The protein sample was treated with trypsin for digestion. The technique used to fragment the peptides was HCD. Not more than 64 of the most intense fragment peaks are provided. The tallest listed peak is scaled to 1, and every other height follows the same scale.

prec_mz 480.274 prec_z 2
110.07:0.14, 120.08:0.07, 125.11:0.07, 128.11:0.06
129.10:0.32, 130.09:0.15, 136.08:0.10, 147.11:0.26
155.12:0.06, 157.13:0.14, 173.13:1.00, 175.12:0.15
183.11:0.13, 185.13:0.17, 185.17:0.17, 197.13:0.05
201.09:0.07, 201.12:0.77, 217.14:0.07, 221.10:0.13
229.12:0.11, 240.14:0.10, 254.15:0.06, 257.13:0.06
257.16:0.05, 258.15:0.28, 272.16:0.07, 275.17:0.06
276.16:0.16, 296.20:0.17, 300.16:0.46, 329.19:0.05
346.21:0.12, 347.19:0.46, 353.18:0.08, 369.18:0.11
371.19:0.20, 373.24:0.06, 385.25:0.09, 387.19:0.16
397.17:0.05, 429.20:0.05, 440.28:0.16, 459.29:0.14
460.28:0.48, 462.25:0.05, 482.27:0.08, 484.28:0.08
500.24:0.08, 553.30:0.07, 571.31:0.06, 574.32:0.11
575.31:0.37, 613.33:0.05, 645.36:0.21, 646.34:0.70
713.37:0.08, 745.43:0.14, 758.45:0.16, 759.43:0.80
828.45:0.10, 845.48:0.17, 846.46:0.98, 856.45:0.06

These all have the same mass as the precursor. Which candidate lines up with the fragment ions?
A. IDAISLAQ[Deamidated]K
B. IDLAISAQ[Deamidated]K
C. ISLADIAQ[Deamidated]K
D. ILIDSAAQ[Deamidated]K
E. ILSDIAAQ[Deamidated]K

C, that is, ISLADIAQ[Deamidated]K. The b and y ion matches total 7 for A, 5 for B, 10 for C, 4 for D and 5 for E.

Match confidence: 0.99
Ions assigned: 173.13 -> a2; 846.46 -> y8; 759.43 -> y7; 201.12 -> b2; 646.34 -> y6; 460.28 -> y4; 300.16 -> internal LAD; 347.19 -> y3; 575.31 -> y5; 129.10 -> y1-H2O; 258.15 -> y2-H2O; 147.11 -> y1; 371.19 -> internal ADIA; 296.20 -> b3-H2O; 185.13 -> internal LA; 387.19 -> internal SLAD; 276.16 -> y2; 130.09 -> y1-NH3; 157.13 -> internal LA-CO; 183.11 -> b2-H2O; 229.12 -> internal DI; 828.45 -> y8-H2O; 385.25 -> b4; 201.09 -> internal AQ[Deamidated]; 272.16 -> internal SLA; 254.15 -> internal SLA-H2O; 429.20 -> internal DIAQ[Deamidated]